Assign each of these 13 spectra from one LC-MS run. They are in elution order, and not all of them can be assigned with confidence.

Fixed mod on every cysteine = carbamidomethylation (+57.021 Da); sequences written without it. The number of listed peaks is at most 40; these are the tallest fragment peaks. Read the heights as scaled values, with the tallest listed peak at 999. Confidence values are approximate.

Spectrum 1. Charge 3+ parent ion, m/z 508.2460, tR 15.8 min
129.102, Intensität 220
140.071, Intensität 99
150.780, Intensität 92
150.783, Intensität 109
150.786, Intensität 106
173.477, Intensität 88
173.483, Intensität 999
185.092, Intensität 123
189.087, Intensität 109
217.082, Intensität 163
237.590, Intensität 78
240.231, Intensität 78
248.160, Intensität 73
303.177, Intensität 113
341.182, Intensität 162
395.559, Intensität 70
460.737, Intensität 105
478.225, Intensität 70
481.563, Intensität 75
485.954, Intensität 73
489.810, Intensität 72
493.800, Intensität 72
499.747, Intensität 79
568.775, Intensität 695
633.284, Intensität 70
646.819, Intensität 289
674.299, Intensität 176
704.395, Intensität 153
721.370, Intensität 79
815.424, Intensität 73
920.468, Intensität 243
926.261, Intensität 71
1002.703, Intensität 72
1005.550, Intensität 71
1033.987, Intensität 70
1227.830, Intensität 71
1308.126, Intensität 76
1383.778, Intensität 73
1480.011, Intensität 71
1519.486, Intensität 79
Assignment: ETGVSESETAQEKK (prob. 0.90)
Error: +0.2 ppm; Intensity explained: 31%; Bond coverage: 4 of 13
Fragment matches:
* 129.10 = y1-H2O
* 460.74 = y8²⁺
* 568.78 = y10²⁺
* 646.82 = y12²⁺
* 704.40 = y6
* 815.42 = y7-H2O
* 920.47 = y8

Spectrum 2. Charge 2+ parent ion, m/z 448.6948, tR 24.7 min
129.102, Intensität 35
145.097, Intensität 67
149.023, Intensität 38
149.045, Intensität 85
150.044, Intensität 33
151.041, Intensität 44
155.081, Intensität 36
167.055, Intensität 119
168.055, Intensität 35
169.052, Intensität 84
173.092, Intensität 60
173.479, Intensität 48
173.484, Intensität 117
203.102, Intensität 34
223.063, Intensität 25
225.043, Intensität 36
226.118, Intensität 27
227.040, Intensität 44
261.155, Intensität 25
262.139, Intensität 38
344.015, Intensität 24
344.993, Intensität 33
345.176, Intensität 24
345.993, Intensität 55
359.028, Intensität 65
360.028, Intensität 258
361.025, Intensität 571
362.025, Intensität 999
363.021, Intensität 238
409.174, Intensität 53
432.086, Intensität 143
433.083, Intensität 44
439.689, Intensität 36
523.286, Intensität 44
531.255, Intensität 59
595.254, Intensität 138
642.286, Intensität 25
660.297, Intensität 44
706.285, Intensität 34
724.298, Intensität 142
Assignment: ATEWM[Oxidation]DK (prob. 0.90)
Error: +0.5 ppm; Intensity explained: 19%; Bond coverage: 4 of 6
Fragment matches:
* 129.10 = y1-H2O
* 145.10 = a2
* 155.08 = b2-H2O
* 173.09 = b2
* 262.14 = y2
* 345.18 = y3-CH4SO
* 409.17 = y3
* 439.69 = parent-H2O²⁺
* 531.26 = y4-CH4SO
* 595.25 = y4
* 660.30 = y5-CH4SO
* 706.29 = y5-H2O
* 724.30 = y5

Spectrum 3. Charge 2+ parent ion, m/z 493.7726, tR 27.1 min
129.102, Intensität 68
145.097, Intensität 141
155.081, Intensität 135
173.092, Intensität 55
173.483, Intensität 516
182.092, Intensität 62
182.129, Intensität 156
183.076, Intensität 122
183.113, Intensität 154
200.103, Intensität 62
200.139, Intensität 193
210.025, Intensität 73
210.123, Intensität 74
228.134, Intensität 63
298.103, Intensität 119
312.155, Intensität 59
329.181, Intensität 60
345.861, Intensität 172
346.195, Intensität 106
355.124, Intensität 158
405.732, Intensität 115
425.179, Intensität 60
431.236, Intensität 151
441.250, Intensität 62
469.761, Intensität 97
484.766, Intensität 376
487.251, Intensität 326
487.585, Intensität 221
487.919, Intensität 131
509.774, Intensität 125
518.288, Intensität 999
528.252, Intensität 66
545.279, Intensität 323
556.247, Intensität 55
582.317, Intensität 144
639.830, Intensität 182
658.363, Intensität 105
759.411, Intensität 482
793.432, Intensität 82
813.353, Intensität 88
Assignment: QVTLNGQAR (prob. 0.99)
Error: +0.2 ppm; Intensity explained: 29%; Bond coverage: 4 of 8
Fragment matches:
* 200.14 = a2
* 210.12 = b2-H2O
* 228.13 = b2
* 312.16 = b3-NH3
* 329.18 = b3
* 431.24 = y4
* 484.77 = parent-H2O²⁺
* 528.25 = y5-NH3
* 545.28 = y5
* 658.36 = y6
* 759.41 = y7

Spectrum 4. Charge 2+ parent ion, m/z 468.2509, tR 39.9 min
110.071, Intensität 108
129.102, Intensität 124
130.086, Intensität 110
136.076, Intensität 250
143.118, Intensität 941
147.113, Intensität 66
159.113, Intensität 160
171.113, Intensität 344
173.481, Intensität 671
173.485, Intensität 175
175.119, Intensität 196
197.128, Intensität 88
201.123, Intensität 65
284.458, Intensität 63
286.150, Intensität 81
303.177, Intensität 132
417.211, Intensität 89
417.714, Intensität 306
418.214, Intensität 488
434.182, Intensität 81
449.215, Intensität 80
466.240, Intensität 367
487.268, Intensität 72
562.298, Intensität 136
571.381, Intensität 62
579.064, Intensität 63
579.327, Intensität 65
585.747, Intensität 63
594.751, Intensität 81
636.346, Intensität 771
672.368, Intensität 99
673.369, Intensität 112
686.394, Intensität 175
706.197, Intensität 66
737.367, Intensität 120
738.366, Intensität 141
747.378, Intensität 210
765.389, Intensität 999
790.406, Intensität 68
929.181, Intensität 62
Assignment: AVEGLYQR (prob. 0.99)
Error: +0.0 ppm; Intensity explained: 55%; Bond coverage: 6 of 7
Fragment matches:
* 136.08 = immonium Y
* 143.12 = a2
* 171.11 = b2
* 175.12 = y1
* 286.15 = y2-NH3
* 303.18 = y2
* 449.22 = y3-NH3
* 466.24 = y3
* 562.30 = y4-NH3
* 579.33 = y4
* 636.35 = y5
* 747.38 = y6-H2O
* 765.39 = y6

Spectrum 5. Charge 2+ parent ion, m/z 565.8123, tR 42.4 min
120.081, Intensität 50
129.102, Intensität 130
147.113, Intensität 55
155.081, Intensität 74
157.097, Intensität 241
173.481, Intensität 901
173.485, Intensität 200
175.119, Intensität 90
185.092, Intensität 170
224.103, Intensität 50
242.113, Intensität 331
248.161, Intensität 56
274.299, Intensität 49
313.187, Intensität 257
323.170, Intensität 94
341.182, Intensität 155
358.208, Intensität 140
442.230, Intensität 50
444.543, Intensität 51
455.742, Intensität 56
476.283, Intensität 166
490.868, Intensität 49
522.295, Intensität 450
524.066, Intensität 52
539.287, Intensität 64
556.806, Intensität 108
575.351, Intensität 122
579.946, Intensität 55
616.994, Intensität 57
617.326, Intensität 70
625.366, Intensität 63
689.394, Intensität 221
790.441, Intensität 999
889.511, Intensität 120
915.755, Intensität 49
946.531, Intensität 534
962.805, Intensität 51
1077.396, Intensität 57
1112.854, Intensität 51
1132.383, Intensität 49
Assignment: SPGVTNVTVTR (prob. 0.99)
Error: +0.8 ppm; Intensity explained: 66%; Bond coverage: 8 of 10
Fragment matches:
* 155.08 = internal PG
* 157.10 = a2
* 175.12 = y1
* 185.09 = b2
* 224.10 = b3-H2O
* 242.11 = b3
* 313.19 = a4
* 323.17 = b4-H2O
* 341.18 = b4
* 358.21 = y3-NH3
* 442.23 = b5
* 476.28 = y4
* 522.30 = y10²⁺
* 556.81 = parent-H2O²⁺
* 575.35 = y5
* 689.39 = y6
* 790.44 = y7
* 889.51 = y8
* 946.53 = y9

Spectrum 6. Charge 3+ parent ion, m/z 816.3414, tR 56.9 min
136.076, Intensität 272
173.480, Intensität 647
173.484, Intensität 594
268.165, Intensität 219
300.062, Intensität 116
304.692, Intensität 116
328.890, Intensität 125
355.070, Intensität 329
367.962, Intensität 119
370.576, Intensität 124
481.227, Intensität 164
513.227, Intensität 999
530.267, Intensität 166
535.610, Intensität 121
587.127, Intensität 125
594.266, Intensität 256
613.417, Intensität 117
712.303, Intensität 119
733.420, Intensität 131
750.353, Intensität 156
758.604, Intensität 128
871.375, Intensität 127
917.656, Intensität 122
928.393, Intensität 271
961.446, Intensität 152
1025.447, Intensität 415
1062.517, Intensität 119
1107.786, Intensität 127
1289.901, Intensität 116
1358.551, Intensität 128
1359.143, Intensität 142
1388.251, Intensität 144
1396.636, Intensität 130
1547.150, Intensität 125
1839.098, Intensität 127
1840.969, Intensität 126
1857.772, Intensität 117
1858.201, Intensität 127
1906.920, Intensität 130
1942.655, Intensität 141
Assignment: VSVVGGDDDGGGYDEPGGGYGSM[Oxidation]QR (prob. 0.60) / something unlisted (prob. 0.40)
Fragment matches:
* 136.08 = immonium Y
* 268.17 = b3-H2O
* 481.23 = y10-CH4SO²⁺
* 513.23 = y10²⁺
* 530.27 = y5-CH4SO
* 594.27 = y5
* 750.35 = y7-CH4SO
* 871.38 = y8
* 928.39 = y9
* 961.45 = y10-CH4SO
* 1025.45 = y10

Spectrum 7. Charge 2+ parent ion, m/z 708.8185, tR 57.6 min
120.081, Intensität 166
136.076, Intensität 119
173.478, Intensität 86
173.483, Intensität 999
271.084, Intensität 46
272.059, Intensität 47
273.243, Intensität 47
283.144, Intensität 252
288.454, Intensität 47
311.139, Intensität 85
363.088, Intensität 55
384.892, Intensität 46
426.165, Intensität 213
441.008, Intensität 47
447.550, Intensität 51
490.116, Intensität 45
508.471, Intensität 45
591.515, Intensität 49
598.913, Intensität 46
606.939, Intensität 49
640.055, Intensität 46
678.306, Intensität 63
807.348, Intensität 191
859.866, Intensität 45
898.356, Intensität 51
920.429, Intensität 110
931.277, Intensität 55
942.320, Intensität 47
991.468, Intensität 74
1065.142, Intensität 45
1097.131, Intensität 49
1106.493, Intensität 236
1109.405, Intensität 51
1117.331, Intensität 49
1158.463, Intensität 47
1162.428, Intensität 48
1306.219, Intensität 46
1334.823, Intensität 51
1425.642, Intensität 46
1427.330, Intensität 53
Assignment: FYDALEDSNASGK (prob. 0.90)
Error: +1.4 ppm; Intensity explained: 38%; Bond coverage: 5 of 12
Fragment matches:
* 120.08 = immonium F
* 136.08 = immonium Y
* 283.14 = a2
* 311.14 = b2
* 426.17 = b3
* 678.31 = y7
* 807.35 = y8
* 920.43 = y9
* 991.47 = y10
* 1106.49 = y11

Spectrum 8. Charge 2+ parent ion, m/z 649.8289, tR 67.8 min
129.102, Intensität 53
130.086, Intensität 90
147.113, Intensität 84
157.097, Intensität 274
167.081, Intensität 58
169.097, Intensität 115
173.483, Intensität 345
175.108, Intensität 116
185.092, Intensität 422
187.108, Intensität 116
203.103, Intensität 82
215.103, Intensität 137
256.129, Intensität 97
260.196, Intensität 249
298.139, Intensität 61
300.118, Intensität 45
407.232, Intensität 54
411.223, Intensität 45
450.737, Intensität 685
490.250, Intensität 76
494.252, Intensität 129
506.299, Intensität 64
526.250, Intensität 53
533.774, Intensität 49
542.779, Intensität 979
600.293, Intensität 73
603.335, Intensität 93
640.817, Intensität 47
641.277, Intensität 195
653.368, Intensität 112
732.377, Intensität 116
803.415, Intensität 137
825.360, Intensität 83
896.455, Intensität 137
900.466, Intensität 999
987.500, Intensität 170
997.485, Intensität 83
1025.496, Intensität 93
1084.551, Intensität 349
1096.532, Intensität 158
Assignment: VDPSPAELDDIK (prob. 0.99)
Error: +2.4 ppm; Intensity explained: 82%; Bond coverage: 10 of 11
Fragment matches:
* 129.10 = y1-H2O
* 130.09 = y1-NH3
* 147.11 = y1
* 157.10 = internal PS-CO
* 167.08 = internal PS-H2O
* 169.10 = internal PA
* 185.09 = internal PS
* 187.11 = a2
* 215.10 = b2
* 256.13 = internal SPA
* 260.20 = y2
* 298.14 = internal PAE
* 300.12 = internal DPS
* 411.22 = internal PAEL
* 450.74 = y8²⁺
* 490.25 = y4
* 494.25 = y9²⁺
* 526.25 = internal PAELD
* 533.77 = y10-H2O²⁺
* 542.78 = y10²⁺
* 600.29 = y11²⁺
* 603.34 = y5
* 640.82 = parent-H2O²⁺
* 641.28 = internal PAELDD
* 732.38 = y6
* 803.42 = y7
* 900.47 = y8
* 987.50 = y9
* 1084.55 = y10
Probable second peptide in the scan: TTAENEFVM[Oxidation]LK (2+), giving b2 203.10, y3 407.23, y4 506.30, y5 653.37, y7 896.46, y8 1025.50, y9 1096.53

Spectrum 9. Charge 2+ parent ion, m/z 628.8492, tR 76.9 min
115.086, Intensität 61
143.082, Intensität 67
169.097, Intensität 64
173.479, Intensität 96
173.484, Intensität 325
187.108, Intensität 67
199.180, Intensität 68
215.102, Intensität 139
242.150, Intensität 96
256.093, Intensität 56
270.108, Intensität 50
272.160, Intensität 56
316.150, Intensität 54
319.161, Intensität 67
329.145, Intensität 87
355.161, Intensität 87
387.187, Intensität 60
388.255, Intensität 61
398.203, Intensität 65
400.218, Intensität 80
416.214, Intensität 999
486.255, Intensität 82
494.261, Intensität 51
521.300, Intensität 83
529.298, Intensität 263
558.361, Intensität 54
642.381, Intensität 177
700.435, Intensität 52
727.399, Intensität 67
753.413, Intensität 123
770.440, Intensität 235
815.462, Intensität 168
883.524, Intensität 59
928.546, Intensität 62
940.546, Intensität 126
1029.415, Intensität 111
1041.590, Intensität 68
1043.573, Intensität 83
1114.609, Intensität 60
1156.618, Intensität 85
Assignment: AAADLDAAAVALGK (prob. 0.95)
Error: +5.3 ppm; Intensity explained: 17%; Bond coverage: 7 of 13
Fragment matches:
* 115.09 = a2
* 143.08 = b2
* 187.11 = y2-NH3
* 329.15 = b4
* 388.26 = y4
* 558.36 = y6
* 700.44 = y8
* 815.46 = y9
* 928.55 = y10
* 1043.57 = y11
* 1114.61 = y12
Probable second peptide in the scan: VDTGLQILPGDK (2+), giving b2 215.10, b3 316.15, y3 319.16, y4 416.21, b5 486.26, y5 529.30, y6 642.38, b7 727.40, y7 770.44, y8 883.52, y9 940.55, y10 1041.59, y11 1156.62

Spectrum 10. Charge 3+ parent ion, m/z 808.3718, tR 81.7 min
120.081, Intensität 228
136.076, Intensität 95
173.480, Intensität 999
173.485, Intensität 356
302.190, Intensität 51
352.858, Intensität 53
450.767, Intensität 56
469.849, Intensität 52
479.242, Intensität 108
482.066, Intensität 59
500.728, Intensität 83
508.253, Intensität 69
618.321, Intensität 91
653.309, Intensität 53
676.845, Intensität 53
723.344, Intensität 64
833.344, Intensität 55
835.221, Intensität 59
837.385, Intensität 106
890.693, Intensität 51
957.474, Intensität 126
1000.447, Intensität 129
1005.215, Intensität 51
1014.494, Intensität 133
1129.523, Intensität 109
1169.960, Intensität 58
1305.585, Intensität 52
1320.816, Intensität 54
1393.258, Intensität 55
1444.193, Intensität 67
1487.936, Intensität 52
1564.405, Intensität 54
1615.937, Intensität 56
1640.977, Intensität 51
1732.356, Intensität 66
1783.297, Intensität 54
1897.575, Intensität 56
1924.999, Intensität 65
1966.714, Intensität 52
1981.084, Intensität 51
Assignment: LDSHAQANYFFDGPNQELNSR (prob. 0.90)
Error: -0.1 ppm; Intensity explained: 31%; Bond coverage: 7 of 20
Fragment matches:
* 120.08 = immonium F
* 136.08 = immonium Y
* 479.24 = y8²⁺
* 500.73 = b9²⁺
* 618.32 = y5
* 723.34 = b7
* 837.39 = b8
* 957.47 = y8
* 1000.45 = b9
* 1014.49 = y9
* 1129.52 = y10

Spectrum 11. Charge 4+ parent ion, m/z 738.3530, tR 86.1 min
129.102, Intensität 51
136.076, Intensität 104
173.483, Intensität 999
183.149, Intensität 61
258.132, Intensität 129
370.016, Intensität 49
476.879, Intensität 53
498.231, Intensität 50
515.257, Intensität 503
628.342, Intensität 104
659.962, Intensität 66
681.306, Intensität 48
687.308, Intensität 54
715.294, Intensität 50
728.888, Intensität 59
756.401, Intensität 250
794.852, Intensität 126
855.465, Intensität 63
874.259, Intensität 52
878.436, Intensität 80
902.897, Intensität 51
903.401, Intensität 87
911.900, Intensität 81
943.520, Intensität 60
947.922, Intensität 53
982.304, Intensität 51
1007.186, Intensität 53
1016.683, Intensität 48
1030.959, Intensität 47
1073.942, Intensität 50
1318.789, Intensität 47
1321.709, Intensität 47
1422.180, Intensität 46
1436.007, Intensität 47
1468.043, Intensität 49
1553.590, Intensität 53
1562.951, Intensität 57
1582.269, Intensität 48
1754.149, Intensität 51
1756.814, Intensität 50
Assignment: VGSDGSAELKEDDGIDYAATTVQLPGGER (prob. 0.60) / something unlisted (prob. 0.40)
Fragment matches:
* 129.10 = a2
* 136.08 = immonium Y
* 258.13 = y5²⁺
* 498.23 = y5-NH3
* 515.26 = y5
* 628.34 = y6
* 756.40 = y7
* 794.85 = b16²⁺
* 855.47 = y8
* 902.90 = b18-H2O²⁺
* 903.40 = b18-H2O²⁺ 13C
* 911.90 = b18²⁺

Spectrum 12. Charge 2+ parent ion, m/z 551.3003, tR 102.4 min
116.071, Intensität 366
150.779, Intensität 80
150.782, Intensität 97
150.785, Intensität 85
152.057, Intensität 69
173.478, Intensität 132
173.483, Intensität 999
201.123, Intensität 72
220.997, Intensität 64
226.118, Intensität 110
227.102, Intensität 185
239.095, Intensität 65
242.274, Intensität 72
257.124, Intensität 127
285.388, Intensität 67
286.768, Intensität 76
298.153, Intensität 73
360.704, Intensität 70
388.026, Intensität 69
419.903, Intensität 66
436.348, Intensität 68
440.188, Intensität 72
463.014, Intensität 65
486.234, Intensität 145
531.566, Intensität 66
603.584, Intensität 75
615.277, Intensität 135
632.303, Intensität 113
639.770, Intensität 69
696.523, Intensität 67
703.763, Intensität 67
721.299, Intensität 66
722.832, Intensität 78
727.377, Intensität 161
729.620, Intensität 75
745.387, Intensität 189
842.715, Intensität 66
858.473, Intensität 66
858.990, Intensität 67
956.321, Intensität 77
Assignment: QQFVELLQP (prob. 0.99)
Error: -0.5 ppm; Intensity explained: 34%; Bond coverage: 5 of 8
Fragment matches:
* 116.07 = y1
* 226.12 = y2-H2O
* 227.10 = y2-NH3
* 257.12 = b2
* 486.23 = b4-NH3
* 615.28 = b5-NH3
* 632.30 = b5
* 727.38 = b6-H2O
* 745.39 = b6
* 858.47 = b7

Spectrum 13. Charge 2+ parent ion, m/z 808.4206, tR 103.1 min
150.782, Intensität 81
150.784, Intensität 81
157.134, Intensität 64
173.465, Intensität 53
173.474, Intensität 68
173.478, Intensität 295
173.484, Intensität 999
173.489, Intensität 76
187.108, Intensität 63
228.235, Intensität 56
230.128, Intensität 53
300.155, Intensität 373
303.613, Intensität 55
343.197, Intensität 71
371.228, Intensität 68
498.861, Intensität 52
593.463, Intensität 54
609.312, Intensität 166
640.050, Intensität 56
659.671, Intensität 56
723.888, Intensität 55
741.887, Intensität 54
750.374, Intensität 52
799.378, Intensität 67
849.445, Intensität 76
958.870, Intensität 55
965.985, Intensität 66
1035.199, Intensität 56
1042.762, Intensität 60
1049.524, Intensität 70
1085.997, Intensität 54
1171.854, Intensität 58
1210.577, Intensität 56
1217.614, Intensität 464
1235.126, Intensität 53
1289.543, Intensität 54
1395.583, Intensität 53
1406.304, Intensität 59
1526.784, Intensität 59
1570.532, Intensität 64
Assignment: ALDVPAAEVVFVDDR (prob. 0.90)
Error: +0.8 ppm; Intensity explained: 30%; Bond coverage: 5 of 14
Fragment matches:
* 157.13 = a2
* 300.16 = b3
* 609.31 = y11²⁺
* 750.37 = y6
* 849.45 = y7
* 1049.52 = y9
* 1217.61 = y11
* 1526.78 = y14-H2O

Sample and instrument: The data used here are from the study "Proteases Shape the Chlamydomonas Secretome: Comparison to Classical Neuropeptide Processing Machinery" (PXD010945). The sample is from Chlamydomonas reinhardtii. Soluble mating secretome separated by SDS-PAGE, gel slices in-gel digested with trypsin; nanoUPLC C18 reversed-phase, 3-35% acetonitrile gradient, Orbitrap Fusion DDA; Mascot search. Conditions of this sample: material: soluble secretome of mating gametes; extract: SDS-PAGE gel slice, tryptic digest. Proteins were subjected to digestion with trypsin. Tandem mass spectra were obtained on Orbitrap Fusion by means of HCD fragmentation.